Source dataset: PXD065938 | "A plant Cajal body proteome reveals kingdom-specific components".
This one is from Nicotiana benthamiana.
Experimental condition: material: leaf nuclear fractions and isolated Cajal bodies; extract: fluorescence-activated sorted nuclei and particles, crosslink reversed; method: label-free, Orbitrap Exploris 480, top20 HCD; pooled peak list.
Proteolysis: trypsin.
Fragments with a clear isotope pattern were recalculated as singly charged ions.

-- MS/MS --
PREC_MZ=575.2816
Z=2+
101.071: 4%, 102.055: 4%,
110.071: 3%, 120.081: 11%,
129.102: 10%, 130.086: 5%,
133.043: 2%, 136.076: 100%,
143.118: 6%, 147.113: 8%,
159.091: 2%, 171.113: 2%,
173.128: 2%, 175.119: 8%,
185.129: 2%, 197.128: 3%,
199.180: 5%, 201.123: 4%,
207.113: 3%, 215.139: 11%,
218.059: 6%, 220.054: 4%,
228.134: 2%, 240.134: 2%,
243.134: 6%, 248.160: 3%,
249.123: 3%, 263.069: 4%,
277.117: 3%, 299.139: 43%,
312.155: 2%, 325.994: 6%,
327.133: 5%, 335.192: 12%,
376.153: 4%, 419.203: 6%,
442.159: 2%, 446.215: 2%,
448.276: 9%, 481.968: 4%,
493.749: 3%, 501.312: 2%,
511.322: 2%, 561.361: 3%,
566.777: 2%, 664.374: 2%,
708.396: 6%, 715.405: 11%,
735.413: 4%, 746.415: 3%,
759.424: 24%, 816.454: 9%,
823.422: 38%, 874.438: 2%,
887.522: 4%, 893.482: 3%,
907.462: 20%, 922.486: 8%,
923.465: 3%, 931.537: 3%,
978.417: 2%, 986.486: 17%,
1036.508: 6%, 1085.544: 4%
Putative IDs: {"YYDM[Oxidation]ILSTK": "fairly high, 90%"}
PTMs: oxidation on M4
Theoretical neutral mass: 1148.5424 Da
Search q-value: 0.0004
Observed mass: 1148.549 Da
Fragment ions: {"129.102": "y1-H2O", "130.086": "y1-NH3", "136.076": "immonium Y", "147.113": "y1", "173.128": "internal LS-CO", "201.123": "internal LS", "248.160": "y2", "263.069": "internal DM[Oxidation]", "299.139": "a2", "327.133": "b2", "335.192": "y3", "376.153": "internal DM[Oxidation]I", "442.159": "b3", "448.276": "y4", "493.749": "y8++", "561.361": "y5", "708.396": "y6", "759.424": "y7-CH4SO", "823.422": "y7", "922.486": "y8-CH4SO", "986.486": "y8"}